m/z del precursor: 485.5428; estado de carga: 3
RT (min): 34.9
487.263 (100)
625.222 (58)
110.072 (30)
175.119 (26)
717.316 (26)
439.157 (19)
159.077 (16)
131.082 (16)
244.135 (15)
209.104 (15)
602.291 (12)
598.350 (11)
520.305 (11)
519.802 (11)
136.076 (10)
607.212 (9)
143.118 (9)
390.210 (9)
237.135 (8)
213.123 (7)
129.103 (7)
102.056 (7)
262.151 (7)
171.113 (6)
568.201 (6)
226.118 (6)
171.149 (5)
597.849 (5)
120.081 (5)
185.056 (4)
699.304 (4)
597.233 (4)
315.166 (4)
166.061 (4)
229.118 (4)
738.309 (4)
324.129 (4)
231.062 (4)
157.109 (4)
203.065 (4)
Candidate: HADDEGIDDPQSR [0.99]
Calculated monoisotopic mass: 1453.6070 Da
Error: -0.3 ppm
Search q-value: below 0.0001
Source protein: Uncharacterized protein (LtaPh_0202800, A0A640K837)
Protein's organism: Leishmania tarentolae
Observed mass: 1453.607 Da
Fragment ions:
| m/z | ion |
|---|---|
| 175.12 | y1 |
| 262.15 | y2 |
| 390.21 | y3 |
| 487.26 | y4 |
| 244.14 | y4 2+ |
| 602.29 | y5 |
| 717.32 | y6 |
| 209.10 | b2 |
| 324.13 | b3 |
| 439.16 | b4 |
| 568.20 | b5 |
| 625.22 | b6 |
| 738.31 | b7 |
| 597.23 | b11 2+ |
| 157.11 | y1-H2O |
| 699.30 | y6-H2O |
| 607.21 | b6-H2O |
| 143.12 | internal-GI-CO |
| 171.11 | internal-GI |
| 203.07 | internal-DD-CO |
| 226.12 | internal-PQ |
| 229.12 | internal-ID |
| 231.06 | internal-DD |
| 102.06 | immonium E |
| 110.07 | immonium H |

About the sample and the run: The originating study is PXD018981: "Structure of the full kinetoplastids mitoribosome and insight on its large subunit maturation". The study covers Leishmania tarentolae and Trypanosoma cruzi cruzi. The proteins were cleaved with trypsin. Measured on Q Exactive (HCD).